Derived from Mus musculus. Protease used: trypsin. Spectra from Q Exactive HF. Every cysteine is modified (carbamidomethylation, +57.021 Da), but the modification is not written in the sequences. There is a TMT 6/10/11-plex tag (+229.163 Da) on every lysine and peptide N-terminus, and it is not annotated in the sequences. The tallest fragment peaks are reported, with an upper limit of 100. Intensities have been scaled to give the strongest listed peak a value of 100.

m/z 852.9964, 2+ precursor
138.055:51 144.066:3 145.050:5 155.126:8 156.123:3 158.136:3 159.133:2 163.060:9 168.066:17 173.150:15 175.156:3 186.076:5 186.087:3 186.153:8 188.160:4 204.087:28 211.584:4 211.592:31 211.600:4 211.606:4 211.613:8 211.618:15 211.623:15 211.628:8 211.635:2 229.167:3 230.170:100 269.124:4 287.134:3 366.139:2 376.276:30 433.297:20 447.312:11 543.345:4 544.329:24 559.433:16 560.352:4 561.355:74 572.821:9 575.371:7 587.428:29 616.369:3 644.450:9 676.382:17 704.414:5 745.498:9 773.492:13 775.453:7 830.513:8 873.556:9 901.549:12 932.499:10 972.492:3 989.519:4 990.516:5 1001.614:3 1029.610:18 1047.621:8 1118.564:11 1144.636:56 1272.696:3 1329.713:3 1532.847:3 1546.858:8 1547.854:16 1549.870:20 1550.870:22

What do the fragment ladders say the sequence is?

The neutral mass of the precursor (m/z 852.9964, 2+) is 1703.978 Da.

Stepping through the y ions from the C-terminus, beginning from water plus a proton (19.018):
y1 376.276: +357.258 = K(+229.16)
y2 433.297: +57.021 = G
y3 561.355: +128.058 = Q
y4 676.382: +115.027 = tentatively D
y(n) 932.499: +256.117 = tentatively Q + Q
y(n) 1118.564: +186.065 = a gap, perhaps W, or A + D, or E + G
Last y ion to MH+: 586.42 = K(+229.16) with the terminal +229.16

b series, N-terminal residue first, counted from a proton (1.007):
b1 587.428: +586.421 = K(+229.16) with the terminal +229.16
b2 644.450: +57.022 = G
b3 773.492: +129.042 = E
b4 830.513: +57.021 = G
b5 901.549: +71.036 = A
b6 1029.610: +128.061 = Q
b7 1144.636: +115.026 = tentatively D
b8 1272.696: +128.060 = Q
b9 1329.713: +57.017 = G
Final b -> MH+ less water: 357.26 = K(+229.16)

So far the sequence reads KGEGAQ{115.026}QGK, with masses in place of the unread parts.

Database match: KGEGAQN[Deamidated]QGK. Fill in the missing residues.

Gap 115.026 -> N[Deamidated] (115.027)
Total: 1703.977 Da calculated, 1703.978 Da from the precursor.

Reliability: 99%
Peaks accounted for:
mz,ion
186.087,internal QG
230.170,whole tag
376.276,y1
433.297,y2
543.345,y3-H2O
544.329,y3-NH3
559.433,a1
561.355,y3
572.821,b7++
587.428,b1
644.450,b2
676.382,y4
745.498,a3
773.492,b3
830.513,b4
873.556,a5
901.549,b5
932.499,y7
1001.614,a6
1029.610,b6
1118.564,y9
1144.636,b7
1272.696,b8
1329.713,b9